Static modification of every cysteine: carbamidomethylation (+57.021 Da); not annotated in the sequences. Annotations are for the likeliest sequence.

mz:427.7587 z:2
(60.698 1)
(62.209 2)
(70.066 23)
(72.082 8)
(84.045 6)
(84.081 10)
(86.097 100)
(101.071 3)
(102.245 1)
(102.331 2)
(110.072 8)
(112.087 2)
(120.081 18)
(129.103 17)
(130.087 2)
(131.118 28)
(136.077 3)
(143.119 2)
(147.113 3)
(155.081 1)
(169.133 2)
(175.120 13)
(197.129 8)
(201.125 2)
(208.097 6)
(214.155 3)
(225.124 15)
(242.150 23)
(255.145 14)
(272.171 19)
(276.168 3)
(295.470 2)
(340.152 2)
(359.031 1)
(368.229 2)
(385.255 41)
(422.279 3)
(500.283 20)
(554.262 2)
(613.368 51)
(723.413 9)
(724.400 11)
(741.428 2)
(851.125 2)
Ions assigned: 175.120 y1 +R, 272.171 y2 +P, 385.255 y3 +L, 500.283 y4 +D, 613.368 y5 +L, 741.428 y6 +Q, 242.150 b2 +LQ, 255.145 y2-17, 368.229 y3-17, 723.413 y6-18, 724.400 y6-17, 225.124 b2-17, 214.155 a2, 70.066 imm(P), 84.045 imm(Q-17), 86.097 imm(L/I), 101.071 imm(Q), 112.087 imm(R-17)
Leading candidate: LQLDLPR
Probability: 99%
Molecular formula: C38H67N11O11 | Monoisotopic mass: 853.5022 Da | Precursor error: +0.8 ppm | Explained intensity: 72% | Backbone bonds with an ion: 6 of 6 | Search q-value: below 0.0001 | Neutral mass: 853.503 Da | Stretches of unproven order: none

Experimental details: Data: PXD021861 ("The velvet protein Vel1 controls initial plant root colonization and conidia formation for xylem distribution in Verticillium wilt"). Taxonomy: Verticillium dahliae JR2. Sample details: strain: JR2; material: mycelium; medium: potato dextrose medium; time: 72 h growth; extract: GFP-Trap affinity pull-down. Digestion was done with trypsin. Instrument = Q Exactive HF. Fragment m/z values are singly charged equivalents where a charge could be assigned, and as recorded otherwise.